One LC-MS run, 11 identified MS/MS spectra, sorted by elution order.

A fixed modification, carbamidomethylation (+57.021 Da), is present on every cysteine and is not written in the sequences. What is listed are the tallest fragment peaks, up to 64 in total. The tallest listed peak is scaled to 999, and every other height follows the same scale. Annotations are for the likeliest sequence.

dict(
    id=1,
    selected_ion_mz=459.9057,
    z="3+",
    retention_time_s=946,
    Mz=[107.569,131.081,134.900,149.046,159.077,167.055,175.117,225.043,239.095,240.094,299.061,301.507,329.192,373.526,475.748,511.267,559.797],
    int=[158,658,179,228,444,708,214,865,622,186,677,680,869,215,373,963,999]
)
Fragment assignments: 175.117 y(1) +R; 329.192 y(3) +GP; 475.748 y(9)++; 511.267 y(10)++ +A; 559.797 y(11)++ +P; 159.077 b(2) +SA; 131.081 a(2)
Ranking: {"SATPAAAAHRDGPR": 0.90}
Modified residues: none
Calculated monoisotopic mass: 1376.6909 Da
Share of listed intensity explained: 50%

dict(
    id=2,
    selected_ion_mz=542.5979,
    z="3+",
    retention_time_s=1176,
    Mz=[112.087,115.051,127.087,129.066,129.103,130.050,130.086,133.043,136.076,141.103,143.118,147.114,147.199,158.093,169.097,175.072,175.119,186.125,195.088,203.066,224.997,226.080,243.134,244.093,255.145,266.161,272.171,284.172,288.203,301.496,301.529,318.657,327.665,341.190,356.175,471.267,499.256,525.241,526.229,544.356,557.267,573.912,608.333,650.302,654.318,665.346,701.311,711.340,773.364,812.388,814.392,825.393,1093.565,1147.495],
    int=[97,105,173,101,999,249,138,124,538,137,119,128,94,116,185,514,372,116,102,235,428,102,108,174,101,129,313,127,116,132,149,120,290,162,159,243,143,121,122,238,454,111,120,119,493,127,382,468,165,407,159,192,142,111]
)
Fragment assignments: 147.114 y(1) +K; 284.172 y(2) +H; 341.190 y(3) +G; 557.267 y(5) +SE; 654.318 y(6) +P; 327.665 y(6)++; 711.340 y(7) +G; 356.175 y(7)++; 812.388 y(8) +T; 1093.565 y(11) +PAL; 203.066 b(2) +DS; 701.311 b(7); 814.392 b(8) +L; 129.103 y(1)-H2O; 130.086 y(1)-NH3; 266.161 y(2)-H2O; 318.657 y(6)-H2O++; 175.072 a(2)
Ranking: {"DSSDKPALTGPSEGHK": 0.99}
Modified residues: none
Calculated monoisotopic mass: 1624.7693 Da
Share of listed intensity explained: 48%

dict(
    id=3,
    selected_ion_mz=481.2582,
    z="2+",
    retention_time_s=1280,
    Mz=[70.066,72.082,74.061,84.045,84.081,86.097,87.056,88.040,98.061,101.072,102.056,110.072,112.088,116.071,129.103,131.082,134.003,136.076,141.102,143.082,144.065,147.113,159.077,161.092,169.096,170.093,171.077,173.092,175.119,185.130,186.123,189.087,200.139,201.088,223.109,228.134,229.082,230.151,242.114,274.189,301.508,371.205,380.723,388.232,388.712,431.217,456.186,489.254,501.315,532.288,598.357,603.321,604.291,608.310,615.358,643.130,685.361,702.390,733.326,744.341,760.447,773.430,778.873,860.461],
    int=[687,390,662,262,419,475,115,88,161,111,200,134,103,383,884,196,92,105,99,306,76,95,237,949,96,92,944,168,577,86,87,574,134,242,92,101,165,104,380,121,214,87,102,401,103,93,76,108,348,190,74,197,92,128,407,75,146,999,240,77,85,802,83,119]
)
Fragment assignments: 175.119 y(1) +R; 274.189 y(2) +V; 388.232 y(3) +N; 501.315 y(4) +L; 615.358 y(5) +N; 702.390 y(6) +S; 773.430 y(7) +A; 860.461 y(8) +S; 189.087 b(2) +TS; 371.205 y(3)-NH3; 685.361 y(6)-NH3; 171.077 b(2)-H2O; 242.114 b(3)-H2O; 74.061 a(1); 161.092 a(2); 131.082 internal SA-CO; 159.077 internal SA; 200.139 internal NL-CO; 228.134 internal NL; 72.082 imm. V; 86.097 imm. L/I; 87.056 imm. N; 112.088 imm. R-NH3
Ranking: {"TSASNLNVR": 0.99}
Modified residues: none
Calculated monoisotopic mass: 960.4989 Da
Share of listed intensity explained: 56%

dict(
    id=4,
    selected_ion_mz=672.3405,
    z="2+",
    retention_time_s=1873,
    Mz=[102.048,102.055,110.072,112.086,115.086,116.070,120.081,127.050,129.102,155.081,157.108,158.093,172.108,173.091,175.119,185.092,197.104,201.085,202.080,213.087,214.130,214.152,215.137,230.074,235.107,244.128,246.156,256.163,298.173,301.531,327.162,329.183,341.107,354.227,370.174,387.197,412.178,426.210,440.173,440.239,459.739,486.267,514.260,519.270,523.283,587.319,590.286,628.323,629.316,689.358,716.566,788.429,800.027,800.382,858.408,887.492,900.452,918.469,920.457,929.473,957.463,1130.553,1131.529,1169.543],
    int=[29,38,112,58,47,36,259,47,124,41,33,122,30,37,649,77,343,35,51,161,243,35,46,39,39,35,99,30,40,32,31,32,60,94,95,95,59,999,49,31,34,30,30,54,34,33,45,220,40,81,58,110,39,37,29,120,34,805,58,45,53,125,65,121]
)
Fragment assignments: 175.119 y(1) +R; 387.197 y(3) +PD; 486.267 y(4) +V; 587.319 y(5) +T; 918.469 y(8) +PSF; 459.739 y(8)++; 1130.553 y(10) +PD; 214.130 b(2) +GR; 426.210 b(4) +PD; 858.408 b(8); 957.463 b(9) +V; 1169.543 b(11) +PD; 157.108 y(1)-H2O; 158.093 y(1)-NH3; 370.174 y(3)-NH3; 900.452 y(8)-H2O; 197.104 b(2)-NH3; 185.092 internal PS; 213.087 internal PD; 235.107 internal SF; 112.086 imm. R-NH3; 120.081 imm. F
Ranking: {"GRPDPSFTVPDR": 0.99}
Modified residues: none
Calculated monoisotopic mass: 1342.6630 Da
Share of listed intensity explained: 65%
Protein: Peptide methionine sulfoxide reductase MsrA (msrA, A0ABY6IAP6)

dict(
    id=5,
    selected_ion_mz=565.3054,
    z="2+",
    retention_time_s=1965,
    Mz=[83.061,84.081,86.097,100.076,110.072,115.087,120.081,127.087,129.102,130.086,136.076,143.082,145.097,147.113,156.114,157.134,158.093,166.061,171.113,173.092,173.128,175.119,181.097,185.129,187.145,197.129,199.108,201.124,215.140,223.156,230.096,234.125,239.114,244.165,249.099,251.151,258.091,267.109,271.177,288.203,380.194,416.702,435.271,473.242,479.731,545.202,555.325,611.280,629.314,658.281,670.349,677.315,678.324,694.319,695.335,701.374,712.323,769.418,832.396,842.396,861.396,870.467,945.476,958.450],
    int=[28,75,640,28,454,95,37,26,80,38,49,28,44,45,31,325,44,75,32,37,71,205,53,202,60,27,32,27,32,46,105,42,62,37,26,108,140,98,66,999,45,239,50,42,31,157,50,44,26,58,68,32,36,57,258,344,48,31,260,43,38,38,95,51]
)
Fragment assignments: 175.119 y(1) +R; 288.203 y(2) +L; 695.335 y(5) +EYD; 832.396 y(6) +H; 416.702 y(6)++; 945.476 y(7) +I; 473.242 y(7)++; 185.129 b(2) +AI; 435.271 b(4) +IH; 842.396 b(7) +EYD; 158.093 y(1)-NH3; 271.177 y(2)-NH3; 157.134 a(2); 223.156 internal IH-CO; 239.114 internal HE-CO; 249.099 internal HE-H2O; 251.151 internal IH; 267.109 internal HE; 380.194 internal IHE; 545.202 internal HEYD; 86.097 imm. L/I; 110.072 imm. H; 136.076 imm. Y
Ranking: {"AIIHEYDLR": 0.99}
Modified residues: none
Calculated monoisotopic mass: 1128.5928 Da
Share of listed intensity explained: 66%
Protein: DUF4287 domain-containing protein (OGH68_14180, A0ABY6I9V4)

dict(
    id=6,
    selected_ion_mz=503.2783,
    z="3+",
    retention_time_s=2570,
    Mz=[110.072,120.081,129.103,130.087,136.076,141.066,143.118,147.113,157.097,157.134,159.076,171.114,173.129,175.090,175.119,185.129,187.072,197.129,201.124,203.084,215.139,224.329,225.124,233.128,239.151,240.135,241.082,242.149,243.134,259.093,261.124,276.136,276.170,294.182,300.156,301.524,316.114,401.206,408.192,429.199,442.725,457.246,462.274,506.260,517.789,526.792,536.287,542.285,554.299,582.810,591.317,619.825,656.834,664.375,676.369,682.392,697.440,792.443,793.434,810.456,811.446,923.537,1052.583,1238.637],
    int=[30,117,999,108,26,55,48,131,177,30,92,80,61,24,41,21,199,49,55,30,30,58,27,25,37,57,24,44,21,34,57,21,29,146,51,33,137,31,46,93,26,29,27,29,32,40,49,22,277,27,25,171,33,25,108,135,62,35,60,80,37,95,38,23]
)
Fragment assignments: 147.113 y(1) +K; 294.182 y(2) +F; 457.246 y(3) +Y; 554.299 y(4) +P; 682.392 y(5) +K; 810.456 y(6) +Q; 923.537 y(7) +L; 462.274 y(7)++; 1052.583 y(8) +E; 526.792 y(8)++; 591.317 y(9)++ +E; 1238.637 y(10) +G; 619.825 y(10)++; 676.369 y(11)++ +L; 157.097 b(2) +GV; 130.087 y(1)-NH3; 276.170 y(2)-H2O; 536.287 y(4)-H2O; 793.434 y(6)-NH3; 129.103 a(2); 143.118 internal LG-CO; 159.076 internal GE-CO; 171.114 internal LG; 187.072 internal GE; 215.139 internal EL-CO; 225.124 internal EL-H2O; 233.128 internal PY-CO; 241.082 internal EE-H2O; 242.149 internal LQ; 243.134 internal EL; 259.093 internal EE; 261.124 internal PY; 300.156 internal LGE; 316.114 internal GEE; 408.192 internal PYF; 429.199 internal LGEE; 120.081 imm. F; 136.076 imm. Y
Ranking: {"GVLGEELQKPYFK": 0.99}
Modified residues: none
Calculated monoisotopic mass: 1506.8082 Da
Share of listed intensity explained: 80%
Protein: Uracil-DNA glycosylase (ung, A0ABY6I2F4)

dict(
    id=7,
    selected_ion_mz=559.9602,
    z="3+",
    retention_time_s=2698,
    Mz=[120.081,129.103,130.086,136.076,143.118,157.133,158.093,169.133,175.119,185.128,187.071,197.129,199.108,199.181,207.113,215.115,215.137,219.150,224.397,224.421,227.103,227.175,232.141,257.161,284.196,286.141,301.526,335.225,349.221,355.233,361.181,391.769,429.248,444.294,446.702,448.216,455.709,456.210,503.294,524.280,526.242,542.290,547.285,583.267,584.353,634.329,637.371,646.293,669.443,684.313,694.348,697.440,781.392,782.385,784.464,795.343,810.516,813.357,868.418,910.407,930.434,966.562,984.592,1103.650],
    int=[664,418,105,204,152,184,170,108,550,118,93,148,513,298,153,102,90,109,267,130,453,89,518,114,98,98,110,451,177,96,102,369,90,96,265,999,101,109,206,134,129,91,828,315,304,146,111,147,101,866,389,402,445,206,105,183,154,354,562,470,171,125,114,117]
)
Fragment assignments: 175.119 y(1) +R; 526.242 y(4) +GMY; 583.267 y(5) +G; 684.313 y(6) +T; 813.357 y(7) +E; 910.407 y(8) +P; 455.709 y(8)++; 227.175 b(2) +IL; 355.233 b(3) +Q; 158.093 y(1)-NH3; 795.343 y(7)-H2O; 446.702 y(8)-H2O++; 637.371 b(7)-H2O; 199.181 a(2); 136.076 imm. Y; 456.210 y(8)++ M+1
Ranking: {"ILQGSVGIPETGGMYR": 0.99}
Modified residues: none
Calculated monoisotopic mass: 1676.8556 Da
Share of listed intensity explained: 27%
Protein: Uncharacterized protein (OGH68_19295, A0ABY6IBS1)
Another precursor seems to contribute: GKRLEILSSFVSEGR, 3+, precursor 559.98. Ions: 232.141 y(2); 361.181 y(3); 448.216 y(4); 547.285 y(5); 584.353 b(5); 694.348 y(6); 697.440 b(6); 810.516 b(7); 868.418 y(8)

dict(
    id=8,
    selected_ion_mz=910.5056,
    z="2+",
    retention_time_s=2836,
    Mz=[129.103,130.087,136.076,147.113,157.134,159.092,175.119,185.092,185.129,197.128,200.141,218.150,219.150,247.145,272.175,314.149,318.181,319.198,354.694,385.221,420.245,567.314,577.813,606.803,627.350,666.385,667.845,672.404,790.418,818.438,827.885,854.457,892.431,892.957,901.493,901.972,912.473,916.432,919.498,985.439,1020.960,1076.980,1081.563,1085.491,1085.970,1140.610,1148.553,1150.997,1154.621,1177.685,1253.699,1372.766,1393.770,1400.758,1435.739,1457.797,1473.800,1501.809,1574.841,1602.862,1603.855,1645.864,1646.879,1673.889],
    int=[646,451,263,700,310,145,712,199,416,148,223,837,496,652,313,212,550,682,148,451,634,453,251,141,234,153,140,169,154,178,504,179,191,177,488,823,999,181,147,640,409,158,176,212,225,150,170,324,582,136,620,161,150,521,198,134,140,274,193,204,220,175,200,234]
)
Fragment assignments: 147.113 y(1) +K; 218.150 y(2) +A; 319.198 y(3) +T; 420.245 y(4) +T; 567.314 y(5) +F; 666.385 y(6) +V; 1177.685 y(10); 1393.770 y(12) +SE; 818.438 y(15)++ +GGQ; 185.129 b(2) +LA; 1154.621 b(11); 577.813 b(11)++; 1253.699 b(12) +V; 627.350 b(12)++; 1400.758 b(13) +F; 1501.809 b(14) +T; 1602.862 b(15) +T; 1673.889 b(16) +A; 129.103 y(1)-H2O; 130.087 y(1)-NH3; 200.141 y(2)-H2O; 157.134 a(2); 1372.766 a(13); 1473.800 a(14); 901.493 precursor-H2O++; 219.150 internal VF-CO; 247.145 internal VF; 314.149 internal AGGQ; 1603.855 b(15) M+1
Ranking: {"LAGGQSELRLEVFTTAK": 0.99}
Modified residues: none
Calculated monoisotopic mass: 1818.9840 Da
Share of listed intensity explained: 53%

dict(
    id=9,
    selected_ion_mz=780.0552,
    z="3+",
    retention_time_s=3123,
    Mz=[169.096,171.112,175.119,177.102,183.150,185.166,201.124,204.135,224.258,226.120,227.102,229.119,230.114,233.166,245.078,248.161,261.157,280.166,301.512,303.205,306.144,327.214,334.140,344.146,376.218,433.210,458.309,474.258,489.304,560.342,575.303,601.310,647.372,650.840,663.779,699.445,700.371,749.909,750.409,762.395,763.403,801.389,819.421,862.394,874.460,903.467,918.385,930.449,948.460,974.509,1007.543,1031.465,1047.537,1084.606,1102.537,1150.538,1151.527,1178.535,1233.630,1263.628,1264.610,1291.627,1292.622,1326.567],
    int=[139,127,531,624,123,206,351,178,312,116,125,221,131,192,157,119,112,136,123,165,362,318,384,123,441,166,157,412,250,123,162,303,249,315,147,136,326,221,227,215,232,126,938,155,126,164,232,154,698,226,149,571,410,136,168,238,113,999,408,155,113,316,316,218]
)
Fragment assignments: 376.218 y(4); 489.304 y(5) +L; 560.342 y(6) +A; 647.372 y(7) +S; 762.395 y(8) +D; 819.421 y(9) +G; 948.460 y(10) +E; 1047.537 y(11) +V; 918.385 b(8); 1031.465 b(9) +L; 1178.535 b(10) +F; 1291.627 b(11) +I; 201.124 y(2)-NH3; 930.449 y(10)-H2O; 1150.538 a(10); 1263.628 a(11); 230.114 internal GTA; 344.146 internal DVE; 1292.622 b(11) M+1
Ranking: {"SDDVERSELFIVEGDSALGTAK": 0.99}
Modified residues: none
Calculated monoisotopic mass: 2337.1336 Da
Share of listed intensity explained: 42%
Protein: DNA topoisomerase (ATP-hydrolyzing) (OGH68_27810, A0ABY6IFD4)

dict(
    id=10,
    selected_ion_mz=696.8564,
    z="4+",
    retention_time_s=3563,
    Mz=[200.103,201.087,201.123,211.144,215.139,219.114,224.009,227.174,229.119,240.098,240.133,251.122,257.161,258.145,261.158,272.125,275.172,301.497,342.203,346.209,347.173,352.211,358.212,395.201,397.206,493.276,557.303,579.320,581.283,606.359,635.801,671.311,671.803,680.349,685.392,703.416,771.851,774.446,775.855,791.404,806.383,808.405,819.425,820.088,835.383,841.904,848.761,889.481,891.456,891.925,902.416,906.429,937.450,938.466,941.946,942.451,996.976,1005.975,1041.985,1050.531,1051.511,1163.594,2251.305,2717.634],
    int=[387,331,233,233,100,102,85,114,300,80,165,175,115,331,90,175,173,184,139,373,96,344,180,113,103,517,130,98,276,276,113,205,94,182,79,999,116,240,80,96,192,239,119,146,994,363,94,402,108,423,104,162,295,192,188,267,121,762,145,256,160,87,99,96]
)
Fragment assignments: 275.172 y(2) +QK; 346.209 y(3) +A; 493.276 y(4) +F; 606.359 y(5) +L; 703.416 y(6) +P; 352.211 y(6)++; 774.446 y(7) +A; 889.481 y(8) +D; 557.303 y(15)+++; 819.425 y(22)+++; 200.103 b(3) +GAA; 835.383 b(16)++; 891.925 b(17)++ +L; 1005.975 b(19)++ +LD; 257.161 y(2)-H2O; 258.145 y(2)-NH3; 996.976 b(19)-H2O++; 201.087 internal AE; 201.123 internal DL-CO; 211.144 internal PL; 219.114 internal FA; 227.174 internal LL; 229.119 internal DL; 261.158 internal LF; 272.125 internal AAE; 342.203 internal DLL; 347.173 internal FAQ; 358.212 internal PLF; 397.206 internal PADL
Ranking: {"GAAEALMEADRDRPADLLDAPLFAQK": 0.90}
Modified residues: none
Calculated monoisotopic mass: 2783.3912 Da
Share of listed intensity explained: 62%

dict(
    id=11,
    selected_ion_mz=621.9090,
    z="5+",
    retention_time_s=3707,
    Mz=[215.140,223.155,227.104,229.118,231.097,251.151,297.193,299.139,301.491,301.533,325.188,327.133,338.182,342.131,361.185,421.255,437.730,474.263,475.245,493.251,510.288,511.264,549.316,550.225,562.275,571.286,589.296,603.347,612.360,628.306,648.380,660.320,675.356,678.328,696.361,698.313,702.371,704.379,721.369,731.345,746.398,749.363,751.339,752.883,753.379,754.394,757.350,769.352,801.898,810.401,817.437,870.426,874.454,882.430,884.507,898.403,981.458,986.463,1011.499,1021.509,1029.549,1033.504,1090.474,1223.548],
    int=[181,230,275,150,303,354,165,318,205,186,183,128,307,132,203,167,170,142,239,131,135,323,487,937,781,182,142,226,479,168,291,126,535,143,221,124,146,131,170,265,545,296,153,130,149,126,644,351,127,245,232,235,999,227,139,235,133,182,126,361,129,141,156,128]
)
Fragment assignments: 338.182 y(2) +YR; 475.245 y(3) +H; 562.275 y(4) +S; 675.356 y(5) +L; 746.398 y(6) +A; 817.437 y(7) +A; 874.454 y(8) +G; 437.730 y(8)++; 1021.509 y(9) +F; 511.264 y(9)++; 589.296 y(26)^5; 327.133 b(2) +YY; 678.328 b(5) +LHT; 749.363 b(6) +A; 1090.474 b(9) +PED; 986.463 b(17)++; 660.320 b(5)-H2O; 731.345 b(6)-H2O; 299.139 a(2); 721.369 a(6); 342.131 internal PED
Ranking: {"YYLHTAPEDLADRDPVDIFGAALSHYR": 0.99}
Modified residues: none
Calculated monoisotopic mass: 3104.4992 Da
Share of listed intensity explained: 40%

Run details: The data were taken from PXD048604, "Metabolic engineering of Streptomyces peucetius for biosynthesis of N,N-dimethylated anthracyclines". The biological source of the sample is Streptomyces peucetius subsp. caesius. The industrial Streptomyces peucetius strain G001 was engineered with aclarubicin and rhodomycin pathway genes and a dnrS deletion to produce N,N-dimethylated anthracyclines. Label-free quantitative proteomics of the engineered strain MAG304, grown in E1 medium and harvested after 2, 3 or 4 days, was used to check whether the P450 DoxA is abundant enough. Peptides were generated by digestion with trypsin. The instrument in this experiment was Q Exactive HF; ions were fragmented by HCD.